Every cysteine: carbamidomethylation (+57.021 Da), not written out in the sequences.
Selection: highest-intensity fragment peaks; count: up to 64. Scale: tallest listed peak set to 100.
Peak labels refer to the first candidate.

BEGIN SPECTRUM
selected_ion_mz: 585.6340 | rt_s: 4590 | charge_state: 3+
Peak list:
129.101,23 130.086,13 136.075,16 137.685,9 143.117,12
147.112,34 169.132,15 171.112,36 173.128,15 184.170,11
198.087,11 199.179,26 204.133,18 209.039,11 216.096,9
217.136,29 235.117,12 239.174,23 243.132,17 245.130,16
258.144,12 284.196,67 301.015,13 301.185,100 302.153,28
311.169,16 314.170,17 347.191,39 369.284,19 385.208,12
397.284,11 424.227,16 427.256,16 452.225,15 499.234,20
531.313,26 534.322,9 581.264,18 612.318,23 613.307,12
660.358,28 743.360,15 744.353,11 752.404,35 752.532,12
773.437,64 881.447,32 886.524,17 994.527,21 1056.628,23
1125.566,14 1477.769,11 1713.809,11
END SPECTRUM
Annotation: y1 +K at 147.112; y2 +G at 204.133; y3 +P at 301.185; y7 at 752.404; y8 +E at 881.447; y9 +L at 994.527; y10 +M at 1125.566; b2 +QS at 216.096; y1-H2O at 129.101; y1-NH3 at 130.086; b2-H2O at 198.087; b3-H2O at 311.169; b5-H2O at 499.234; b6-H2O at 612.318; b7-H2O at 743.360; IMG internal at 302.153; SNLH internal at 452.225
What it could be: {"QSIMGLMLESNLHPGK": "99%"}
Modified residues: none
Error: -3.0 ppm
Share of listed intensity explained: 37%
Bond coverage: 8 of 15
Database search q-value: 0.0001
Protein: Phospho-2-dehydro-3-deoxyheptonate aldolase (aroF, A0A0K2GFW6)
Neutral mass: 1753.880 Da
Residues the ladder does not order: Q1-S2, I3-L6, S10-H13
Probable second peptide in the scan: IGLILEAIAEK (2+, m/z 585.36): b2 at 171.112; b3 at 284.196; y3 at 347.191; y5 at 531.313; y7 at 773.437; y8 at 886.524; y10 at 1056.628

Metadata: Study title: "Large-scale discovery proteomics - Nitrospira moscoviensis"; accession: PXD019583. The sample originates from Nitrospira moscoviensis. The sample: run type: fraction series; strain: M-1; genome: NZ_CP011801.1; material: cells; medium: NOB mineral salts medium with nitrite; setting: membrane bioreactor, steady state; extract: soluble protein fraction, high pH reversed-phase fractionated; fraction: high pH fraction 7. Peptides were produced with trypsin as the protease. The mass spectrometer was Q Exactive.